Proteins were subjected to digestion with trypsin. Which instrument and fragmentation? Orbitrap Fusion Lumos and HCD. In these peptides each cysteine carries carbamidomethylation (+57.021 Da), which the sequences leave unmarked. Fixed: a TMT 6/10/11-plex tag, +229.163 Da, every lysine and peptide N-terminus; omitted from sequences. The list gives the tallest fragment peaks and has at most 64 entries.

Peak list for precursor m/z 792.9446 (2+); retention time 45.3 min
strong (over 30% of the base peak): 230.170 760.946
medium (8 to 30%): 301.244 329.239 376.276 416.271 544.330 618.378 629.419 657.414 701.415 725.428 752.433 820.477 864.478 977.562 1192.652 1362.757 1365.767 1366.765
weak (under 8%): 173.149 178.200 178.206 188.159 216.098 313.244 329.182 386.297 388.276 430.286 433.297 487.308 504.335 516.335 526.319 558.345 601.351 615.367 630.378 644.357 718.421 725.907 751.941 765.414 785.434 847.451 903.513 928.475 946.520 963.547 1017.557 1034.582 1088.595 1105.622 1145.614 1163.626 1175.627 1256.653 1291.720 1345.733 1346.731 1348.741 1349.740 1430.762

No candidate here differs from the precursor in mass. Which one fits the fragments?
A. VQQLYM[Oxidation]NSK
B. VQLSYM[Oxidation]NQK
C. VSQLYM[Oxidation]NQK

VSQLYM[Oxidation]NQK, labeled C.

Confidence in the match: 0.99
Marked peaks: {"230.170": "cleaved tag", "301.244": "a1", "329.182": "internal SQL", "329.239": "b1", "376.276": "y1", "388.276": "a2", "416.271": "b2", "487.308": "y2-17", "504.335": "y2", "516.335": "a3", "526.319": "b3-18", "544.330": "b3", "601.351": "y3-17", "618.378": "y3", "629.419": "a4", "657.414": "b4", "701.415": "y4-64", "760.946": "precursor-64(2+)", "765.414": "y4", "820.477": "b5", "864.478": "y5-64", "903.513": "b6-64", "928.475": "y5", "977.562": "y6-64", "1017.557": "b7-64", "1105.622": "y7-64", "1145.614": "b8-64", "1192.652": "y8-64", "1256.653": "y8"}